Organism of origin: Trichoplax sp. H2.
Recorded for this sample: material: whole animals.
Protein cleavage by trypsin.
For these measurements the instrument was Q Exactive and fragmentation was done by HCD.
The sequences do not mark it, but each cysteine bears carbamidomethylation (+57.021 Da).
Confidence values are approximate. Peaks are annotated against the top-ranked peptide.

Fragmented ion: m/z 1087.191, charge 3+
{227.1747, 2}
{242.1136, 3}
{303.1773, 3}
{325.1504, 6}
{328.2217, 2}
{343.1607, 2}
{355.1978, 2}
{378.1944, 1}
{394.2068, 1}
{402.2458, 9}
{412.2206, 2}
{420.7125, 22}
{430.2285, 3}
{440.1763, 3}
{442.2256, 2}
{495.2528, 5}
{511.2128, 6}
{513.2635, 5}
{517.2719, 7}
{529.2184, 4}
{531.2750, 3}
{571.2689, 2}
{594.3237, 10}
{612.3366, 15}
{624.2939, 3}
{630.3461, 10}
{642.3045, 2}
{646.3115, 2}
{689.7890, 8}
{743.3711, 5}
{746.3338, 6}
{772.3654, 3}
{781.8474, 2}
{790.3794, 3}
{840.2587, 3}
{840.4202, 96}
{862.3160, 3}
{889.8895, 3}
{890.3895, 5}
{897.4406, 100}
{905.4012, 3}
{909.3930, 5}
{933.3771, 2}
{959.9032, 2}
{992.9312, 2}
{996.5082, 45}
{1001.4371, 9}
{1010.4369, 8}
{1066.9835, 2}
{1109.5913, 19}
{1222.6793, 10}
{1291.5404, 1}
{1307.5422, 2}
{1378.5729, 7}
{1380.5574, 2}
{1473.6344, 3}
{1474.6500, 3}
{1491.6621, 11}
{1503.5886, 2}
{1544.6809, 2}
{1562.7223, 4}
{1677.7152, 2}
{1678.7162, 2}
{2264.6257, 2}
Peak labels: int. LI 227.1747 | y2 303.1773 | int. TLI 328.2217 | int. DVQ 343.1607 | y3 402.2458 | b5-H2O 412.2206 | y7^2 420.7125 | b5 430.2285 | b6-H2O 513.2635 | y4 517.2719 | b6 531.2750 | b7-H2O 612.3366 | b7 630.3461 | y5 646.3115 | y6 743.3711 | b8-H2O 772.3654 | b8 790.3794 | y7 840.4202 | y8 897.4406 | b9 905.4012 | y9 996.5082 | b11-H2O 1001.4371 | y10 1109.5913 | y11 1222.6793 | b13 1307.5422 | b14 1378.5729 | b15-H2O 1473.6344 | b15-H2O 13C 1474.6500 | b15 1491.6621 | b16-H2O 1544.6809 | b17 1677.7152 | b17 13C 1678.7162
Likeliest peptide: VATGTTVCN(+0.98)GGCQAIADTGTTLIVGPPEDVQR
Posterior probability: 0.98
Alternatives: none in contention
Modified residues: deamidation on N9 | Formula: C134H223N39O51S2 | Monoisotopic mass: 3258.5497 Da | Matched intensity: 79% | Cleavages seen: 19 of 31